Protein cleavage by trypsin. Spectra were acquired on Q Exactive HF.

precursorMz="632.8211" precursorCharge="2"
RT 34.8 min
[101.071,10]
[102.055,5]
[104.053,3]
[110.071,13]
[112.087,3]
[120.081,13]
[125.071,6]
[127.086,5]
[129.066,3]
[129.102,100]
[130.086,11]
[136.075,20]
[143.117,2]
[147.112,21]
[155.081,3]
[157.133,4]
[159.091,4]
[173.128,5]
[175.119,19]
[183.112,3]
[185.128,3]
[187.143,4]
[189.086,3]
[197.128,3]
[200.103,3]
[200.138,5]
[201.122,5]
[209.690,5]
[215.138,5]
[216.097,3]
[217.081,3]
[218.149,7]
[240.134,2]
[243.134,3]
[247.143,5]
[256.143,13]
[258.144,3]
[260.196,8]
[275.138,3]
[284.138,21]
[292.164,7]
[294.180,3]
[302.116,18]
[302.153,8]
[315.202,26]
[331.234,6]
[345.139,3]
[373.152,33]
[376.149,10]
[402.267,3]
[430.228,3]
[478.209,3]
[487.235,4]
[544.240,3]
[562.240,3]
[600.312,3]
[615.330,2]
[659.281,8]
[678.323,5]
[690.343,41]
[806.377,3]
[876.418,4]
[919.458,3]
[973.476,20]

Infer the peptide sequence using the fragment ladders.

Precursor record: m/z 632.8211 | charge 2+ | neutral mass 1263.628 Da.

y series, reading in from the C-terminus, initial value water plus a proton (19.018):
y1 147.112: +128.094 = K
y2 218.149: +71.037 = A
y3 315.202: +97.053 = P
y4 430.228: +115.026 = D
y6 690.343: +260.115 = possibly L/I + M(+15.99), or P + Y (order not shown)
y7 876.418: +186.075 = W
y8 973.476: +97.058 = P
Beyond the last y ion, up to the whole peptide (MH+): 291.16 = possibly K + Y (order not shown)

Reading, N- to C-terminus: [gap 291.16]PW[gap 260.115]DPAK (unresolved stretches are given as masses).

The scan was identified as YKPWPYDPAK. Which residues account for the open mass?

291.16 Da is YK, whose residues add up to 291.158.
260.115 Da is PY, whose residues add up to 260.116.
Whole peptide: calculated 1263.629 Da, measured 1263.628.

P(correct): 99%
Assignments: [(129.102, "y1-H2O"), (130.086, "y1-NH3"), (136.075, "immonium Y"), (147.112, "y1"), (159.091, "immonium W"), (200.138, "y2-H2O"), (201.122, "y2-NH3"), (218.149, "y2"), (275.138, "b2-NH3"), (292.164, "b2"), (315.202, "y3"), (376.149, "internal-PYD"), (430.228, "y4"), (544.240, "internal-PYDPA"), (659.281, "internal-PWPYD"), (690.343, "y6"), (876.418, "y7"), (973.476, "y8")]